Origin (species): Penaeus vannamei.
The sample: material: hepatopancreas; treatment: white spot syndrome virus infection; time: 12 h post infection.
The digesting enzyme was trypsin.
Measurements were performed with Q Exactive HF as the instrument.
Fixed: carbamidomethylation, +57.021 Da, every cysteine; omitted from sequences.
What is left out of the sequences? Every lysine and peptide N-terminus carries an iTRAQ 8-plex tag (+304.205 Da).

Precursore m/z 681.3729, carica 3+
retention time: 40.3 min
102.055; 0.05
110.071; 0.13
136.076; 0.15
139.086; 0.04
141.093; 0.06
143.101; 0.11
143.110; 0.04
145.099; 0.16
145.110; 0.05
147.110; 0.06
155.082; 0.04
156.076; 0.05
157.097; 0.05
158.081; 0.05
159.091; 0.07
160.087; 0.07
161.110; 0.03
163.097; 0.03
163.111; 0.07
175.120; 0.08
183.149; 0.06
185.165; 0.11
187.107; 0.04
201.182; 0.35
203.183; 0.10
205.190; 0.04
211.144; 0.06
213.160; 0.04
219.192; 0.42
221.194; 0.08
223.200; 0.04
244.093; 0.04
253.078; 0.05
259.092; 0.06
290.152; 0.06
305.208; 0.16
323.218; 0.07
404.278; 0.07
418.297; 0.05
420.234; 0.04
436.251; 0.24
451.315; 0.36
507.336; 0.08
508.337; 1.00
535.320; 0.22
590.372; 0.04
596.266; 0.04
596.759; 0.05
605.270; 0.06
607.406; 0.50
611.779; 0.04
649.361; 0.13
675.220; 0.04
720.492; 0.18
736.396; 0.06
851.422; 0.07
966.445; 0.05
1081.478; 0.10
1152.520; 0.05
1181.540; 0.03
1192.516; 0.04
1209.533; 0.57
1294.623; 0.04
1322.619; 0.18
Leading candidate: MVNSN(deam)DDAGLLVGK (prob. 0.99)
Chemical formula: C73[13C]14H148N22[15N]2O29S
Calculated monoisotopic mass: 2041.0975 Da
Intensity explained: 55%
Bond coverage: 13 of 13
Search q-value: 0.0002
Observed mass: 2041.097 Da
Stretches of unproven order: none
Matched peaks:
157.097,int. VG
185.165,int. LV-28
213.160,int. LV
244.093,int. DAG
436.251,b1
451.315,y1
508.337,y2
535.320,b2
590.372,y3-17
607.406,y3
649.361,b3
720.492,y4
736.396,b4
851.422,b5
966.445,b6
1081.478,b7
1152.520,b8
1181.540,a9
1192.516,b9-17
1209.533,b9
1294.623,a10
1322.619,b10